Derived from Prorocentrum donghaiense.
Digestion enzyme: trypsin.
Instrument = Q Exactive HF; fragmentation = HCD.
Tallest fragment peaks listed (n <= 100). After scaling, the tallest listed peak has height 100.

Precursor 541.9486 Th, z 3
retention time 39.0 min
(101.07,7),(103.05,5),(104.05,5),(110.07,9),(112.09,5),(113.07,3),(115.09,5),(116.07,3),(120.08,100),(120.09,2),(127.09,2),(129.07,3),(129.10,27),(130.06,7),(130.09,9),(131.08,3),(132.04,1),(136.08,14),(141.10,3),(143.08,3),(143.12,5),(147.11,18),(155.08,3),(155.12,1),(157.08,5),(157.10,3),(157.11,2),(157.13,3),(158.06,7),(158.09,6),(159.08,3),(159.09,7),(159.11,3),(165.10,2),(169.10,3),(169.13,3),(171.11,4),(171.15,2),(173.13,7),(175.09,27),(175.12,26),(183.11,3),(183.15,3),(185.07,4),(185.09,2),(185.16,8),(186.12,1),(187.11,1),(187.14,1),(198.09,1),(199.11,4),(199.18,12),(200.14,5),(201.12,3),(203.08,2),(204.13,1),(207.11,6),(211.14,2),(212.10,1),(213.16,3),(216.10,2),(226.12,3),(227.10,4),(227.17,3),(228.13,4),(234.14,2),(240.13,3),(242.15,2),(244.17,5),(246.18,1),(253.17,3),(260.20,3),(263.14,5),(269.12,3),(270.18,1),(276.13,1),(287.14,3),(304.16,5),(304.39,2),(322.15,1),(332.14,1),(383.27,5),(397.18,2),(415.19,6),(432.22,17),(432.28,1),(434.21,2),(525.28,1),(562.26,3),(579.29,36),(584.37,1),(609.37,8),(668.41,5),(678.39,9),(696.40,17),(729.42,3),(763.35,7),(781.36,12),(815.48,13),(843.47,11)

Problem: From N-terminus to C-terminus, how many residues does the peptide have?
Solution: Its length is 12 residues.

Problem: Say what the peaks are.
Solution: 175.12 = y1, 432.22 = y3, 579.29 = y4, 227.17 = b2, 383.27 = b3, 609.37 = b5, 696.40 = b6, 157.11 = y1-H2O, 158.09 = y1-NH3, 287.14 = y2-NH3, 415.19 = y3-NH3, 562.26 = y4-NH3, 678.39 = b6-H2O, 199.18 = a2, 199.11 = internal PE-CO, 227.10 = internal PE, 276.13 = internal FQ, 101.07 = immonium Q, 112.09 = immonium R-NH3, 120.08 = immonium F, 136.08 = immonium Y, 159.09 = immonium W

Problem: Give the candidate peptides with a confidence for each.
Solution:
  ILRPESYWFQER: firm

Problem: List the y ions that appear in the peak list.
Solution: y1, y3 and y4.

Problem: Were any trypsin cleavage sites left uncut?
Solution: No missed sites.

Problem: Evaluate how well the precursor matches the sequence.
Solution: The calculated value is m/z 541.9475, and the resulting error is +2.1 ppm.

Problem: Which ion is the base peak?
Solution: Peak m/z 120.08 -> immonium F: the immonium ion of phenylalanine.